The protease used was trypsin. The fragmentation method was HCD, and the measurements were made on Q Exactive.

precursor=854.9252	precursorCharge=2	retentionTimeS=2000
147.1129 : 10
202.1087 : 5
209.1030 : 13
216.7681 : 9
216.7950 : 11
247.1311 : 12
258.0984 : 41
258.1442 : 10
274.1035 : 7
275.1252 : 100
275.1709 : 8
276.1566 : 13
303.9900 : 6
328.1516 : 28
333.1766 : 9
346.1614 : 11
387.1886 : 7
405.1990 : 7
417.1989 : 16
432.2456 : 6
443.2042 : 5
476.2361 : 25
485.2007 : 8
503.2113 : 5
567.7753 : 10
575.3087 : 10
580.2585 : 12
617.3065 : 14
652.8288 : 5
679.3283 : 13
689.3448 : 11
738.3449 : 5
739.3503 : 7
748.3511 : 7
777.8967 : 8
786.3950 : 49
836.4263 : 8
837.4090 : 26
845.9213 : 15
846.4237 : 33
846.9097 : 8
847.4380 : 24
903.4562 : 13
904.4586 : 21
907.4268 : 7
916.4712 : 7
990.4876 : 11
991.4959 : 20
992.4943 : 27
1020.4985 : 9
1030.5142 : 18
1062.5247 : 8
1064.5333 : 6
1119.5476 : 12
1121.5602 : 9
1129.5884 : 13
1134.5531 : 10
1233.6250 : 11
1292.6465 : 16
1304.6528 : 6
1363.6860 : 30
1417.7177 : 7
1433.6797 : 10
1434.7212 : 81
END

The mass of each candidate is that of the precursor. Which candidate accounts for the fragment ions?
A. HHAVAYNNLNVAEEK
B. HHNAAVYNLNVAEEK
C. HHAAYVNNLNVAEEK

Answer: C
Tally of matched b and y ions: 23 for A, 19 for B and 27 for C.

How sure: very strong
Assignments: 147.1129: y1 | 209.1030: int HA | 247.1311: a2 | 258.1442: y2-H2O | 275.1252: b2 | 276.1566: y2 | 328.1516: b3-H2O | 346.1614: b3 | 387.1886: y3-H2O | 405.1990: y3 | 417.1989: b4 | 443.2042: int HAAY | 476.2361: y4 | 567.7753: b10++ | 575.3087: y5 | 580.2585: b5 | 617.3065: b11++ | 652.8288: b12++ | 679.3283: b6 | 689.3448: y6 | 786.3950: y14++ | 845.9213: precursor-H2O++ | 846.4237: precursor-NH3++ | 907.4268: b8 | 916.4712: y8 | 1020.4985: b9 | 1030.5142: y9 | 1129.5884: y10 | 1134.5531: b10 | 1233.6250: b11 | 1292.6465: y11 | 1304.6528: b12 | 1363.6860: y12 | 1417.7177: y13-NH3 | 1433.6797: b13 | 1434.7212: y13